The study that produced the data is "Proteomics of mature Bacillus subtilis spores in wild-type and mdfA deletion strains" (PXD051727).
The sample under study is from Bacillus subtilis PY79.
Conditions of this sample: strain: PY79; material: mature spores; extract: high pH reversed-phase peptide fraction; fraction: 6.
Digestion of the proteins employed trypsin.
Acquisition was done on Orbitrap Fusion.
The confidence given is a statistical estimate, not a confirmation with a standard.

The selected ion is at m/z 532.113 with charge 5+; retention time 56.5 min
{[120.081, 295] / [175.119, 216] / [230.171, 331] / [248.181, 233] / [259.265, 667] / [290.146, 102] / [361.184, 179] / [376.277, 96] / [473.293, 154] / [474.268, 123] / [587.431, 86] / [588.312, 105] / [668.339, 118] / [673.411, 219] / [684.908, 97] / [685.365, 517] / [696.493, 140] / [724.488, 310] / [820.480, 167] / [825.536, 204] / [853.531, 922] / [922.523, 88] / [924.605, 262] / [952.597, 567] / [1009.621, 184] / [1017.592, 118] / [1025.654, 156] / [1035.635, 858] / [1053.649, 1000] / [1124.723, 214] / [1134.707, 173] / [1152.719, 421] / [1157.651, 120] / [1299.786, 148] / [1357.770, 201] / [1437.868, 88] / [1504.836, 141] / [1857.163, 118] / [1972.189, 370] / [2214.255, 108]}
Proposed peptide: (+229.16)-K(+229.16)HEVTVFSIK(+229.16)DPNLADR [very high]
Modifications: a TMT 6/10/11-plex tag on the N-terminus, a TMT 6/10/11-plex tag on K1 and a TMT 6/10/11-plex tag on K10
Formula: C111[13C]12H201N28[15N]3O33
Theoretical neutral mass: 2655.5317 Da
Bonds covered: 15 of 16
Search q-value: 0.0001
Neutral mass: 2655.529 Da
Order not fixed by the main ion series: S8-I9
Ions assigned:
{[120.081, 295] [imm F] / [175.119, 216] [y1] / [230.171, 331] [whole tag] / [248.181, 233] [n/a] / [259.265, 667] [n/a] / [290.146, 102] [y2] / [361.184, 179] [y3] / [376.277, 96] [n/a] / [473.293, 154] [internal-K(+229.16)D] / [474.268, 123] [y4] / [587.431, 86] [b1] / [588.312, 105] [y5] / [668.339, 118] [y6-NH3] / [673.411, 219] [internal-SIK(+229.16)D] / [684.908, 97] [b8-H2O++] / [685.365, 517] [y6] / [696.493, 140] [a2] / [724.488, 310] [b2] / [820.480, 167] [n/a] / [825.536, 204] [a3] / [853.531, 922] [b3] / [922.523, 88] [n/a] / [924.605, 262] [a4] / [952.597, 567] [b4] / [1009.621, 184] [n/a] / [1017.592, 118] [n/a] / [1025.654, 156] [a5] / [1035.635, 858] [b5-H2O] / [1053.649, 1000] [b5] / [1124.723, 214] [a6] / [1134.707, 173] [b6-H2O] / [1152.719, 421] [b6] / [1157.651, 120] [y8] / [1299.786, 148] [b7] / [1357.770, 201] [y10] / [1437.868, 88] [n/a] / [1504.836, 141] [y11] / [1857.163, 118] [b10] / [1972.189, 370] [b11] / [2214.255, 108] [n/a]}